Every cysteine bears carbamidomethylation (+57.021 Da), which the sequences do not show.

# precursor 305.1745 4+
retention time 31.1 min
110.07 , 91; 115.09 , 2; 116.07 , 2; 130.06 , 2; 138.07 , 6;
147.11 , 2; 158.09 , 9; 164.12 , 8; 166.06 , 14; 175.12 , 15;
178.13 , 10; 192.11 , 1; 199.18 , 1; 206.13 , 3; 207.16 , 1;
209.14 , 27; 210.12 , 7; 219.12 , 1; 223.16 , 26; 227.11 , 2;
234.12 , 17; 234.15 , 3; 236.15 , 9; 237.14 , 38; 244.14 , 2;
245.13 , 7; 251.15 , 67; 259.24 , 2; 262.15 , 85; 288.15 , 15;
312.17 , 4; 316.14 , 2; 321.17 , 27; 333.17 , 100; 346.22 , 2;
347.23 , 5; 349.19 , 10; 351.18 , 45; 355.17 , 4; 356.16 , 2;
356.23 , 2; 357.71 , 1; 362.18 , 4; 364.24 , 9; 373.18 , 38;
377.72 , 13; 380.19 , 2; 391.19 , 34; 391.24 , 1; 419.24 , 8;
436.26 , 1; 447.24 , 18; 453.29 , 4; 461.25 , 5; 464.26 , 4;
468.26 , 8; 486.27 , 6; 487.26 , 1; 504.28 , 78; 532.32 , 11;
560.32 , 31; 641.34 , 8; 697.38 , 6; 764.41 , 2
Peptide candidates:
- HVNLLHIESR | almost certain
Modified residues: none | Elemental formula: C53H88N18O15 | Bonds covered: 8 of 9 | From protein: Tryptophan 5-hydroxylase 1 (TPH1, P17752) | Location: 42-51 | Precursor neutral mass: 1216.669 Da | Residues whose order the peaks leave open: H1-V2
Labelled peaks:
110.07 , 91 = H immonium; 115.09 , 2 = ?; 116.07 , 2 = ?; 130.06 , 2 = ?; 138.07 , 6 = ?;
147.11 , 2 = ?; 158.09 , 9 = y1-NH3; 164.12 , 8 = ?; 166.06 , 14 = ?; 175.12 , 15 = y1;
178.13 , 10 = ?; 192.11 , 1 = ?; 199.18 , 1 = ?; 206.13 , 3 = ?; 207.16 , 1 = ?;
209.14 , 27 = a2; 210.12 , 7 = ?; 219.12 , 1 = b2-H2O; 223.16 , 26 = LH-CO internal; 227.11 , 2 = ?;
234.12 , 17 = ?; 234.15 , 3 = ?; 236.15 , 9 = ?; 237.14 , 38 = b2; 244.14 , 2 = y2-H2O;
245.13 , 7 = y2-NH3; 251.15 , 67 = LH internal; 259.24 , 2 = ?; 262.15 , 85 = y2; 288.15 , 15 = ?;
312.17 , 4 = y5-H2O++; 316.14 , 2 = ?; 321.17 , 27 = y5++; 333.17 , 100 = b3-H2O; 346.22 , 2 = ?;
347.23 , 5 = ?; 349.19 , 10 = b6-NH3++; 351.18 , 45 = b3; 355.17 , 4 = ?; 356.16 , 2 = ?;
356.23 , 2 = ?; 357.71 , 1 = b6++; 362.18 , 4 = HIE-H2O internal; 364.24 , 9 = LLH internal; 373.18 , 38 = y3-H2O;
377.72 , 13 = y6++; 380.19 , 2 = HIE internal; 391.19 , 34 = y3; 391.24 , 1 = ?; 419.24 , 8 = ?;
436.26 , 1 = a4; 447.24 , 18 = b4-NH3; 453.29 , 4 = ?; 461.25 , 5 = ?; 464.26 , 4 = b4;
468.26 , 8 = ?; 486.27 , 6 = y4-H2O; 487.26 , 1 = y4-NH3; 504.28 , 78 = y4; 532.32 , 11 = ?;
560.32 , 31 = b5-NH3; 641.34 , 8 = y5; 697.38 , 6 = b6-NH3; 764.41 , 2 = ?

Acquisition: Sample from Homo sapiens. The protease here was trypsin. Spectra were acquired by HCD fragmentation.